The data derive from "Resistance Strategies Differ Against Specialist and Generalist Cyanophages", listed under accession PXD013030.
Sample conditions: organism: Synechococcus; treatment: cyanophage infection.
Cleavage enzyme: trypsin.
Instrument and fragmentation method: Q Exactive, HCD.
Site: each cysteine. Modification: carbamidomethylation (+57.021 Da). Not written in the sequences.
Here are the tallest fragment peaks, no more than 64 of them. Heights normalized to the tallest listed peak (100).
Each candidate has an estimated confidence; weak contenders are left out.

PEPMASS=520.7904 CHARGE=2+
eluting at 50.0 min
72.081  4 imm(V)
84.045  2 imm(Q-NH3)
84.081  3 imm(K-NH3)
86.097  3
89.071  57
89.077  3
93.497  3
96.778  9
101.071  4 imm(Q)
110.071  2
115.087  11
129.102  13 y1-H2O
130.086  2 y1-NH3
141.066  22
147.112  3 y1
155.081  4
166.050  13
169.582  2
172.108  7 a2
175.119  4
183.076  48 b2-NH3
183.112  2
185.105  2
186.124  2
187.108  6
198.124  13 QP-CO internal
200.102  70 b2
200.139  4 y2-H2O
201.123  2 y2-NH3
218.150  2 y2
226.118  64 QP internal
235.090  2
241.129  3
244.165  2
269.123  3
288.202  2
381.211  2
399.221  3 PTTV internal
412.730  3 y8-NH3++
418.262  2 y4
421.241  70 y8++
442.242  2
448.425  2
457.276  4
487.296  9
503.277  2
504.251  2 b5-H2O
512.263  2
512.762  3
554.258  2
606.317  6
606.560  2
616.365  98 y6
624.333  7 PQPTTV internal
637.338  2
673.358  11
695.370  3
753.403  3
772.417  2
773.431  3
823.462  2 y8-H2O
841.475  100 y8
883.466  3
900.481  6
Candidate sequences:
1) AQPQPTTVAK 0.95
Modified residues: none
Molecular formula: C45H77N13O15
Monoisotopic mass: 1039.5662 Da
Bonds covered: 5 of 9
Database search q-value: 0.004
Precursor neutral mass: 1039.566 Da
Residues the ladder does not order: A1-Q2, P3-Q4, P5-T6, T7-V8